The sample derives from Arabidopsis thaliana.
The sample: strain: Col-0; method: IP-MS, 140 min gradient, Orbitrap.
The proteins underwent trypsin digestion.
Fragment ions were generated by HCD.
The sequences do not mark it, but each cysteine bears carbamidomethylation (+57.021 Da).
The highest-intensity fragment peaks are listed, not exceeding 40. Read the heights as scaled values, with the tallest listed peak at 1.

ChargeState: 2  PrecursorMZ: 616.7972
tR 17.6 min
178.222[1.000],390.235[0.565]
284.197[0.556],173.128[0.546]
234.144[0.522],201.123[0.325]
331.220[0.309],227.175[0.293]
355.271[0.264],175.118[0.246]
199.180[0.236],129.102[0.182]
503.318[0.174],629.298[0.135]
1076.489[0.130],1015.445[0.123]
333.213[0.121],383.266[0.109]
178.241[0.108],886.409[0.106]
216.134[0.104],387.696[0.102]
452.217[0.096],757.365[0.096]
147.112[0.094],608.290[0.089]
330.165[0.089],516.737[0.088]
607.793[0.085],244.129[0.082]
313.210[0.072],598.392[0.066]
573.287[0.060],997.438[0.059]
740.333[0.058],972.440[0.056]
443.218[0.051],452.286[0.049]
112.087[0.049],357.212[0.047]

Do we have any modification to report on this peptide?
None to report.

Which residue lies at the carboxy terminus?
R, that is, arginine.

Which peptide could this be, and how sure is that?
SLEEQAEDRR
Probability correct: 99%

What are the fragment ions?
- imm(R-NH3), 112.087
- a2+, 173.128
- y1+, 175.118
- b2+, 201.123
- y2-H2O+, 313.210
- b3+, 330.165
- y2+, 331.220
- y6++, 387.696
- y7++, 452.217
- y8++, 516.737
- precursor-H2O++, 607.793
- precursor-H2O++ isotope, 608.290
- y5-NH3+, 629.298
- y6-NH3+, 757.365
- y8-NH3+, 1015.445

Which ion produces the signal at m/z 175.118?
Peak at m/z 175.118, assigned y1+: the last residue (R), charge 1+.